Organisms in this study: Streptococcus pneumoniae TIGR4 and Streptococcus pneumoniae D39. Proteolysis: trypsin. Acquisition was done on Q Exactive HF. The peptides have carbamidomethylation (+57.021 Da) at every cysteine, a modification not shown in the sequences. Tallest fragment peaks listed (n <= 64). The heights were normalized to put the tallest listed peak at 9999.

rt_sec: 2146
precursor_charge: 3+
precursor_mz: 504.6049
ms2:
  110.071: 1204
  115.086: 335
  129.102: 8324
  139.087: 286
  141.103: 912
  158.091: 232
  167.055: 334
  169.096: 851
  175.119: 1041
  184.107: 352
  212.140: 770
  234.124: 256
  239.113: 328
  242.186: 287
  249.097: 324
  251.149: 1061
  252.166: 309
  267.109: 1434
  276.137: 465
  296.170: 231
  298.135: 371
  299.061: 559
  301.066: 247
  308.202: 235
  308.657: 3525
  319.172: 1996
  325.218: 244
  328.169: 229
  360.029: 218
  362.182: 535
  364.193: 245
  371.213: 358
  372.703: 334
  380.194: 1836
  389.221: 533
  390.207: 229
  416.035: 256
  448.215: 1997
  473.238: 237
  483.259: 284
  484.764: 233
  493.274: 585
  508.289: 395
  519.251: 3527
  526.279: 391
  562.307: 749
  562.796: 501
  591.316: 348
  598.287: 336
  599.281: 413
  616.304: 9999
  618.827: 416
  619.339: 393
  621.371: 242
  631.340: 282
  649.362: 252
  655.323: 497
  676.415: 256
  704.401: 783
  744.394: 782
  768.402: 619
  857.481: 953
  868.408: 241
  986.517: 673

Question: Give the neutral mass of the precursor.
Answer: 1510.793 Da [(m/z − 1.00728) × 3].

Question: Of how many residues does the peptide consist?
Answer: A total of 13 residues.

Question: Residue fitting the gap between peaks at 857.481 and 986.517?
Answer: The residue mass of glutamate (E) is 129.043, which matches the gap of 129.036.

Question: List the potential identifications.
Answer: M[Oxidation]KLHELKPAEGSR 99%

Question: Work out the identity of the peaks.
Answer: 175.119 -> y(1), 319.172 -> y(3), 448.215 -> y(4), 519.251 -> y(5), 616.304 -> y(6), 308.657 -> y(6)^2, 744.394 -> y(7), 372.703 -> y(7)^2, 857.481 -> y(8), 986.517 -> y(9), 276.137 -> b(2), 389.221 -> b(3), 526.279 -> b(4), 655.323 -> b(5), 328.169 -> b(5)^2, 768.402 -> b(6), 158.091 -> y(1)-NH3, 598.287 -> y(6)-H2O, 599.281 -> y(6)-NH3, 364.193 -> y(7)-NH3^2, 484.764 -> y(9)-H2O^2, 212.140 -> b(2)-CH4SO, 371.213 -> b(3)-H2O, 141.103 -> int PA-CO, 169.096 -> int PA, 239.113 -> int HE-CO, 242.186 -> int KL, 249.097 -> int HE-H2O, 251.149 -> int LH, 267.109 -> int HE, 362.182 -> int LHE-H2O, 380.194 -> int LHE, 493.274 -> int LHEL, 508.289 -> int KLHE, 110.071 -> imm H